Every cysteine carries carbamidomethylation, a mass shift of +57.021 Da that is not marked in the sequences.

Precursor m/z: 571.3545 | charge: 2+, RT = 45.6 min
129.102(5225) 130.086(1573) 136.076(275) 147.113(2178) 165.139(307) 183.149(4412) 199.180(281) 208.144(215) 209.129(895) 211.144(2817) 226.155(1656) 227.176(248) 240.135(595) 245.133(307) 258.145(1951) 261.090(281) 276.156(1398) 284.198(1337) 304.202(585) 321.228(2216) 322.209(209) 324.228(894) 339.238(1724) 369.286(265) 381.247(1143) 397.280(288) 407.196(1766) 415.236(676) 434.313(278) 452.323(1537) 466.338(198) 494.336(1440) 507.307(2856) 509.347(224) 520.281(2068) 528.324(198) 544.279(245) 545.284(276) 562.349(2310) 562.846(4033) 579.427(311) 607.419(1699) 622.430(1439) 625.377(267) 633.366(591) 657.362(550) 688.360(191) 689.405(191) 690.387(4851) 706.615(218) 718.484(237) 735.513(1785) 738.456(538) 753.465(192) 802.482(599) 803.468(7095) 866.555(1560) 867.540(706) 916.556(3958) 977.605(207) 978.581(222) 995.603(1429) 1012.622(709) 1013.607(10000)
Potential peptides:
1. KPIIGILMQ[Deamidated]K: 0.99
Mods: deamidation on Q9
Chemical formula: C53H96N12O13S
Theoretical neutral mass: 1140.6941 Da
Error: +0.3 ppm
Share of listed intensity explained: 91%
Protein: Gamma-glutamyl hydrolase (GGH, Q92820)
Taxon: Homo sapiens
Residues whose order the peaks leave open: none
Peak labels:
y1: 147.11
y2: 276.16
y3: 407.20
y4: 520.28
y5: 633.37
y6: 690.39
y7: 803.47
y8: 916.56
y9: 1013.61
y9++: 507.31
b2: 226.16
b3: 339.24
b4: 452.32
b5: 509.35
b6: 622.43
b7: 735.51
b8: 866.56
b9: 995.60
y1-H2O: 129.10
y1-NH3: 130.09
y2-H2O: 258.15
b2-H2O: 208.14
b2-NH3: 209.13
b3-H2O: 321.23
b4-H2O: 434.31
b7-NH3: 718.48
precursor-H2O++: 562.35
precursor-NH3++: 562.85
int. PI-CO: 183.15
int. II-CO: 199.18
int. PI: 211.14
int. II: 227.18
int. LM: 245.13
int. MQ[Deamidated]: 261.09
int. IIG: 284.20
int. PII: 324.23
int. PIIG: 381.25
int. IIGI: 397.28
int. GILM: 415.24
int. PIIGI: 494.34
int. PIIGIL: 607.42

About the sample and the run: The sample was obtained from Homo sapiens. Protease used: trypsin. Fragmentation used: HCD.